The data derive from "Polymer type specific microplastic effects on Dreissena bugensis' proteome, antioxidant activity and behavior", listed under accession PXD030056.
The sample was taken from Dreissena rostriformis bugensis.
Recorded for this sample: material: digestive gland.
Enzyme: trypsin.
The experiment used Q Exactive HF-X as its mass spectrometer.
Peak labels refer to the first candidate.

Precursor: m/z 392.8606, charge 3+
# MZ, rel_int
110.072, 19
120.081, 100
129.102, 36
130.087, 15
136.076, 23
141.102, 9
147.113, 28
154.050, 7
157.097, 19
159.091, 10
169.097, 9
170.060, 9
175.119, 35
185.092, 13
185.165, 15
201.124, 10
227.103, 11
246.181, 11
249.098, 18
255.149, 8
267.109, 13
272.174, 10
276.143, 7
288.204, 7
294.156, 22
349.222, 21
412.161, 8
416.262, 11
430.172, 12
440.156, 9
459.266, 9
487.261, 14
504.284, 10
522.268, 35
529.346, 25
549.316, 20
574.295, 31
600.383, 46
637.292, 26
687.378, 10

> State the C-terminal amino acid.
Residue: lysine (K).

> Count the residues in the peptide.
Length: 9 residues.

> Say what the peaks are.
147.113	y1+
246.181	y2+
267.109	b2+
430.172	b3+
129.102	y1-H2O+
130.087	y1-NH3+
504.284	y4-H2O+
249.098	b2-H2O+
412.161	b3-H2O+
110.072	immonium H
120.081	immonium F
136.076	immonium Y

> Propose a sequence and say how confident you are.
- EHYQPEFVK: confident